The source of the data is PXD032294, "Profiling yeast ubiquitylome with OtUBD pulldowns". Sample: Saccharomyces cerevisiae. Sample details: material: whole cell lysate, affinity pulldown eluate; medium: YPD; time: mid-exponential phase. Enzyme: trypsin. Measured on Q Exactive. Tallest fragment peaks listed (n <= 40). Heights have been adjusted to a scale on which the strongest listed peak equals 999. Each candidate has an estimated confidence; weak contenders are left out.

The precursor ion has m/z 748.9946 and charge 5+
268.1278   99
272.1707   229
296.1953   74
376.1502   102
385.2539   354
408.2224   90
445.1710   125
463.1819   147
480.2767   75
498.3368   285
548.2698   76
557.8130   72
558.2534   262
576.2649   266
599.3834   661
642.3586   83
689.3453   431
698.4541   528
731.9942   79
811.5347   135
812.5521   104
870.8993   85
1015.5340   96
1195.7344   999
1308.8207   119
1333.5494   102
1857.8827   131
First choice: VDSNSDNNSSNKAPNITVPDYSIIPTSVLVTLLPR (prob. 90%)
Theoretical neutral mass: 3739.9268 Da; Precursor error: +2.6 ppm; Bonds covered: 9 of 34; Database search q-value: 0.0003; Source protein: Transcriptional activator of sulfur metabolism MET4 (MET4, P32389); Protein positions: 330-364; Precursor neutral mass: 3739.937 Da; Residues whose order the peaks leave open: V1-A13, P14-I23, P25-V28, P34-R35
Annotated peaks: 1195.7344 -> y11; 599.3834 -> y5; 698.4541 -> y6; 689.3453 -> int PDYSII; 385.2539 -> y3; 498.3368 -> y4; 576.2649 -> int PDYSI; 272.1707 -> y2; 463.1819 -> int PDYS; 811.5347 -> y7; 1308.8207 -> y12; 376.1502 -> int PDY; 1333.5494 -> b13